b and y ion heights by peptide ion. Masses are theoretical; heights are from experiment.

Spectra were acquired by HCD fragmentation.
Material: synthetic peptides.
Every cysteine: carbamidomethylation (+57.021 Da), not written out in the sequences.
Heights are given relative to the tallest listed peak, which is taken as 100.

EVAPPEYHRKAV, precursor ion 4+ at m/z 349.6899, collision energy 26
[118.086]=5 [y1]
[300.155]=9 [b3]
[305.693]=8 [y5²⁺]
[366.201]=59 [y9³⁺]
[387.224]=15 [y6²⁺]
[451.746]=28 [y7²⁺]
[500.272]=100 [y8²⁺]
[548.799]=18 [y9²⁺]
[610.378]=8 [y5]
[773.442]=17 [y6]
[902.484]=7 [y7]

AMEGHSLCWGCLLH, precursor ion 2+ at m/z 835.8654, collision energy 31
[156.077]=100 [y1]
[203.085]=10 [b2]
[269.161]=22 [y2]
[382.245]=5 [y3]
[526.208]=14 [b5]
[536.721]=3 [b9²⁺]
[542.276]=5 [y4]
[565.231]=3 [b10²⁺]
[599.297]=11 [y5]
[613.240]=17 [b6]
[641.795]=8 [y10²⁺]
[645.247]=3 [b11²⁺]
[670.305]=7 [y11²⁺]
[726.324]=10 [b7]
[734.827]=6 [y12²⁺]
[785.376]=8 [y6]
[800.347]=3 [y13²⁺]
[886.355]=13 [b8]
[945.407]=14 [y7]
[1058.491]=11 [y8]
[1072.434]=6 [b9]
[1129.455]=7 [b10]
[1145.523]=21 [y9]
[1282.582]=3 [y10]
[1289.486]=13 [b11]
[1339.603]=6 [y11]
[1402.570]=13 [b12]
[1468.646]=2 [y12]
[1515.654]=12 [b13]

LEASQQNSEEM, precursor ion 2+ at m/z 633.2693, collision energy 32
[150.058]=100 [y1]
[243.134]=56 [b2]
[279.101]=19 [y2]
[314.171]=22 [b3]
[401.203]=5 [b4]
[529.262]=14 [b5]
[609.218]=4 [y5]
[657.320]=13 [b6]
[771.363]=9 [b7]
[858.395]=6 [b8]
[952.368]=4 [y8]
[987.438]=5 [b9]
[1116.480]=6 [b10]

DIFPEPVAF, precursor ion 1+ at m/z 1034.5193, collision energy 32
[229.118]=20 [b2]
[237.123]=12 [y2]
[336.192]=4 [y3]
[376.187]=11 [b3]
[433.245]=100 [y4]
[473.239]=4 [b4]
[659.340]=29 [y6]
[806.408]=7 [y7]

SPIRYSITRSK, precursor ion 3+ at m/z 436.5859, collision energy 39
[147.113]=5 [y1]
[185.092]=8 [b2]
[227.642]=2 [b4²⁺]
[234.145]=8 [y2]
[246.150]=2 [y4²⁺]
[298.176]=1 [b3]
[309.174]=10 [b5²⁺]
[390.246]=5 [y3]
[454.277]=7 [b4]
[491.294]=56 [y4]
[505.791]=24 [y8²⁺]
[537.806]=8 [b9²⁺]
[562.333]=100 [y9²⁺]
[604.378]=15 [y5]
[610.859]=43 [y10²⁺]
[617.341]=16 [b5]
[691.410]=16 [y6]
[704.373]=6 [b6]
[854.473]=23 [y7]